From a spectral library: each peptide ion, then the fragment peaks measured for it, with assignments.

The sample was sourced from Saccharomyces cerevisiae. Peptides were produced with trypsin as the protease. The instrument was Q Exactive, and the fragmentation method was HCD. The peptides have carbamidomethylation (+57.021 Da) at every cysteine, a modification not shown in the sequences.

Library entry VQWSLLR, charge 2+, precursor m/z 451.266
69.070	2	?
70.066	11	?
72.081	100	V immonium
72.085	3	?
74.061	6	?
84.045	8	Q-17 immonium
84.081	11	?
86.096	54	L/I immonium
88.039	1	?
101.071	3	Q immonium
102.055	3	?
110.071	2	?
117.102	26	?
120.081	27	?
128.082	2	?
129.102	10	?
129.111	1	R immonium
130.064	11	?
130.085	6	?
131.117	2	?
136.075	6	?
147.113	11	?
157.133	7	?
159.090	7	W immonium
159.113	2	?
167.003	2	?
170.060	7	?
171.076	13	?
175.118	18	y1
185.127	3	?
185.165	3	?
187.106	2	?
190.447	1	?
194.081	6	?
199.181	3	int LL-28
201.085	3	?
201.123	7	int SL
210.949	1	?
211.107	14	b2-17
211.144	2	?
218.150	3	?
219.078	13	?
219.150	7	?
227.174	3	int LL
228.132	19	b2
229.116	1	?
242.151	2	?
247.075	3	?
271.174	2	y2-17
288.202	7	y2
329.190	2	y5-17^2
369.192	2	?
374.249	3	?
392.728	11	y6-18^2
393.223	6	?
428.285	11	?
488.319	18	y4
541.363	2	?
568.986	2	?
674.393	55	y5
675.409	17	?
691.194	1	?
785.415	6	?
802.453	2	y6
Confidence: almost certain, 98%

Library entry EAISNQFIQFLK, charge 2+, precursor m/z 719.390
101.071	9	Q immonium
102.055	8	a1
120.081	22	F immonium
129.102	23	y1-18
130.086	26	y1-17
136.076	7	?
147.112	44	y1
155.081	22	?
157.133	8	?
173.092	52	a2
173.128	9	int IS-28
183.076	31	b2-18
183.112	4	int IS-18
185.055	4	?
201.086	100	b2
201.122	12	int IS
202.082	8	int SN
211.143	4	?
226.082	3	?
227.175	4	?
233.165	11	int FI-28
242.149	10	int IQ
243.108	8	int NQ
248.139	4	int QF-28
258.122	3	?
260.196	22	y2
261.159	8	int FI
268.164	24	?
276.133	12	int QF
296.160	19	b3-18
313.113	11	?
314.172	11	b3
330.139	17	int SNQ
365.180	4	?
372.192	4	?
383.192	13	b4-18
389.216	30	int QFI
390.176	10	int NQF
407.264	42	y3
460.181	9	?
477.207	14	int SNQF
517.313	12	y4-18
518.297	29	y4-17
535.323	44	y4
573.269	7	?
590.290	9	?
625.293	12	b6-18
626.287	8	?
629.323	7	?
647.321	8	?
648.408	39	y5
772.355	4	b7-18
773.357	7	?
795.473	46	y6
848.392	6	?
865.414	4	?
906.511	20	y7-17
923.534	21	y7
1020.563	3	?
1029.582	5	?
1037.576	31	y8
1107.569	11	?
1124.606	68	y9
1237.683	9	y10
Confidence: almost certain, 99%

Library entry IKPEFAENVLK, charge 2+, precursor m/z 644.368
101.071	9	?
102.055	2	E immonium
110.071	2	?
120.081	13	F immonium
129.065	2	?
129.102	100	y1-18
130.064	16	?
130.086	8	y1-17
133.042	2	?
136.076	25	?
141.102	2	?
143.117	5	?
146.060	7	?
147.112	17	y1
152.070	2	?
159.077	2	?
159.091	33	?
159.111	5	?
162.055	2	?
169.096	2	?
170.060	6	?
175.087	2	?
175.117	8	?
183.112	2	?
186.122	5	?
187.106	2	?
191.082	4	?
193.098	24	?
199.106	7	?
200.139	2	?
201.123	5	?
209.090	2	?
214.117	2	?
215.137	4	?
216.098	5	?
221.092	2	?
226.119	3	?
227.102	12	?
228.132	5	?
235.119	5	?
242.187	7	b2
248.158	2	?
254.149	2	?
260.197	5	y2
319.197	4	?
377.213	2	?
519.311	2	?
523.775	16	y9^2
524.284	8	?
587.825	4	y10^2
602.351	2	y5
629.321	2	?
662.344	2	?
673.378	5	y6
688.290	2	int PEFAEN
753.422	14	?
787.360	6	?
820.455	14	y7
834.451	2	?
931.343	2	?
938.502	6	?
949.479	5	?
1046.539	28	y9
1048.558	3	?
Confidence: almost certain, 99%

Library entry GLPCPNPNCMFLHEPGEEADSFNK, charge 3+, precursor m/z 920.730
199.180	4	?
212.102	23	?
230.095	73	?
244.126	4	y2-17
258.090	95	?
261.155	9	y2
267.109	4	?
288.738	4	?
355.232	8	?
372.133	8	int CPN
380.190	5	int LHE
408.223	5	y3
428.199	4	b4
462.290	5	?
495.257	30	y4
556.243	5	?
563.338	5	?
599.227	7	int PGEEAD
610.280	5	y5
619.383	6	?
659.313	5	?
681.316	9	y6
742.353	17	?
763.876	7	?
810.355	5	y7
811.367	6	?
832.012	6	?
864.020	5	?
864.366	8	?
901.381	5	?
903.542	7	?
943.870	4	?
1029.428	21	?
1030.416	6	?
1061.447	39	y18^2
1061.964	45	?
1075.463	7	y10-18
1076.470	8	y10-17
1093.474	100	y10
1111.474	7	?
1112.497	6	?
1143.527	8	?
1158.478	16	y20-17^2
1163.530	7	?
1165.539	5	?
1166.990	46	y20^2
1167.503	73	?
1204.511	7	y11-18
1222.509	16	y11
1231.496	7	?
1240.512	31	?
1242.544	7	?
1281.605	6	?
1298.623	7	?
1299.625	19	?
1301.603	5	?
1359.565	9	y12
1360.590	13	?
1370.613	7	?
1371.657	9	?
1472.642	9	y13
1474.629	7	?
1483.723	19	?
1666.367	5	?
Confidence: almost certain, 99%